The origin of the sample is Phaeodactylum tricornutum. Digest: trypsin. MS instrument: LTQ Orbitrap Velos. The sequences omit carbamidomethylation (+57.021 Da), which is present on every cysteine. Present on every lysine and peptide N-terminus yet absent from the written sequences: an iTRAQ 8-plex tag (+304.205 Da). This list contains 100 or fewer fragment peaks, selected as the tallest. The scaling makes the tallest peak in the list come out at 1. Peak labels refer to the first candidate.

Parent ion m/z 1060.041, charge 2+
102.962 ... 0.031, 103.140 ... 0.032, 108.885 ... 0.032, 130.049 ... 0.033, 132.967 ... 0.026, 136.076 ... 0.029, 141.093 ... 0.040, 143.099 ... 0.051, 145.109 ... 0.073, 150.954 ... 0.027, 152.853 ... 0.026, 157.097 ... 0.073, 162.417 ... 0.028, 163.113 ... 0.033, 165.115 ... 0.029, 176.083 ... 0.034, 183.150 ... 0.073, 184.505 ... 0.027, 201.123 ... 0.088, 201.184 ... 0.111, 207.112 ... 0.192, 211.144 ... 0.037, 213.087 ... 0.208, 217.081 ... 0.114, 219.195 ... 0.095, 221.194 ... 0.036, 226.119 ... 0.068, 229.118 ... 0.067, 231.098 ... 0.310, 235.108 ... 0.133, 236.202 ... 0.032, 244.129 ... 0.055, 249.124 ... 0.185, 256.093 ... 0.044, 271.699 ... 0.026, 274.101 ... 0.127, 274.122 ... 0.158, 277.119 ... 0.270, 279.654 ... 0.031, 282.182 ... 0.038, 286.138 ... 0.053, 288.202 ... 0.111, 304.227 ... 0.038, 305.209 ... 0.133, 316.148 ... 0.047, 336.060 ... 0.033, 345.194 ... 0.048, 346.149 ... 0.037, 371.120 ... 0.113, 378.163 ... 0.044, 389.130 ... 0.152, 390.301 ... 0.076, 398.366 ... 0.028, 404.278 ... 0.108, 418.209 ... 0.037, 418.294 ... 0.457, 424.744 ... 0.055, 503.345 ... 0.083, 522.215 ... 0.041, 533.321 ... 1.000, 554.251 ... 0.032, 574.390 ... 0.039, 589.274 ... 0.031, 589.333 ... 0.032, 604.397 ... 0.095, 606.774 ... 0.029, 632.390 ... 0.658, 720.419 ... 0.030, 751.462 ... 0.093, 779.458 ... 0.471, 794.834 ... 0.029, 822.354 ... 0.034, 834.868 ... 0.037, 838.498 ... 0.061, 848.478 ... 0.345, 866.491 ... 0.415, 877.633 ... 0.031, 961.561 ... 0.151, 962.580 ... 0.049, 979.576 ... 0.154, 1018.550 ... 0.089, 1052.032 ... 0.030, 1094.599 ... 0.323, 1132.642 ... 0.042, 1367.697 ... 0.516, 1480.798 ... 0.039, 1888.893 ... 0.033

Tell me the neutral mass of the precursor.
Computed: 2118.067 Da. Method: (m/z − 1.00728) × 2.

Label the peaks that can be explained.
b1 at 418.294, b2 at 533.321, b3 at 632.390, b4 at 779.458, b5 at 866.491, b6 at 979.576, b7 at 1094.599, b10 at 1367.697, y2-H2O at 231.098, y3-H2O at 378.163, y5-H2O at 522.215, b5-H2O at 848.478, b6-H2O at 961.561, a1 at 390.301, a3 at 604.397, a4 at 751.462, a5 at 838.498, internal-VG at 157.097, internal-SI at 201.123, internal-FS-CO at 207.112, internal-DT at 217.081, internal-VGS-H2O at 226.119, internal-ID at 229.118, internal-FS at 235.108, internal-VGS at 244.129, internal-FE-CO at 249.124, internal-DTG-H2O at 256.093, internal-DTG at 274.101, internal-FE at 277.119, internal-GDI at 286.138, internal-SID at 316.148, internal-DTGD at 389.130, cleaved tag at 305.209

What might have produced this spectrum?
IDVFSIDTGDIVGSFET
Estimated confidence: 0.99
Not ruled out: none